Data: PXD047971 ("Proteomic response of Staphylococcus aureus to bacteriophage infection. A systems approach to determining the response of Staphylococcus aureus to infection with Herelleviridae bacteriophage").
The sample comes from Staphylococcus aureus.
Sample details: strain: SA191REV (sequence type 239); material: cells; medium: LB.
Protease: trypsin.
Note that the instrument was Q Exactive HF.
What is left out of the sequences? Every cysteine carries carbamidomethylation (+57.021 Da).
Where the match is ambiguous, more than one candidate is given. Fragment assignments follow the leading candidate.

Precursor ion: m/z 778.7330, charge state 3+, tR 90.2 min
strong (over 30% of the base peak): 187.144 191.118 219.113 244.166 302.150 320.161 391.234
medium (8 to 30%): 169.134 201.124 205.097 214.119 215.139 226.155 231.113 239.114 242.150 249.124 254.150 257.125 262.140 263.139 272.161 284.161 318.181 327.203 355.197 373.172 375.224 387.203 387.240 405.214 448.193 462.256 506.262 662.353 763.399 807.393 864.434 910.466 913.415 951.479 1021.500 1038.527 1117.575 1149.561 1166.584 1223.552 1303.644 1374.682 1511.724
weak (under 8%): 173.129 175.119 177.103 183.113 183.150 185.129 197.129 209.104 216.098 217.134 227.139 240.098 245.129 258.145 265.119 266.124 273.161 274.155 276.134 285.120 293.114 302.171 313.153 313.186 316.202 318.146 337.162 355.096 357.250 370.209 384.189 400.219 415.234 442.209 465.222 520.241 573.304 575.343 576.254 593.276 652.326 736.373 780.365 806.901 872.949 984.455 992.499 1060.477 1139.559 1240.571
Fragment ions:
244.166	y_2 +PK
391.234	y_3 +F
506.262	y_4 +D
662.353	y_6 +GV
763.399	y_7 +T
910.466	y_8 +F
1038.527	y_9 +Q
1166.584	y_10 +Q
1303.644	y_11 +H
652.326	y_11 2+
1374.682	y_12 +A
951.479	y_17 2+
219.113	b_2 +AF
320.161	b_3 +T
226.155	y_2-H2O
227.139	y_2-NH3
1021.500	y_9-NH3
1149.561	y_10-NH3
806.901	y_14-H2O 2+
807.393	y_14-NH3 2+
302.150	b_3-H2O
415.234	b_4-H2O
573.304	b_6-H2O
191.118	a_2
173.129	internal LS-CO
183.113	internal LS-H2O
185.129	internal AI
187.144	internal TL-CO
197.129	internal TL-H2O
201.124	internal LS
209.104	internal AH
215.139	internal TL
217.134	internal FP-CO
231.113	internal FT-H2O
242.150	internal IQ
245.129	internal FP
249.124	internal FT
254.150	internal LSA-H2O
257.125	internal QQ
258.145	internal TGV
266.124	internal HQ
272.161	internal LSA
276.134	internal QF
284.161	internal TLS-H2O
302.171	internal TLS
313.186	internal AIQ
337.162	internal QAH
370.209	internal IQQ
373.172	internal TGVD
400.219	internal SAIQ
405.214	internal FTGV
465.222	internal QQAH
Proposed peptides:
  AFTLSAIQQAHQQFTGVDFPK (very high, 99%)
Molecular formula: C107H160N28O31
Monoisotopic mass: 2333.1804 Da
Mass error: -1.4 ppm
Intensity explained: 67%
Bonds covered: 13 of 20
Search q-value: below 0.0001
Precursor neutral mass: 2333.177 Da
Order not shown by the fragments: A1-F2, S5-Q9, G16-V17, P20-K21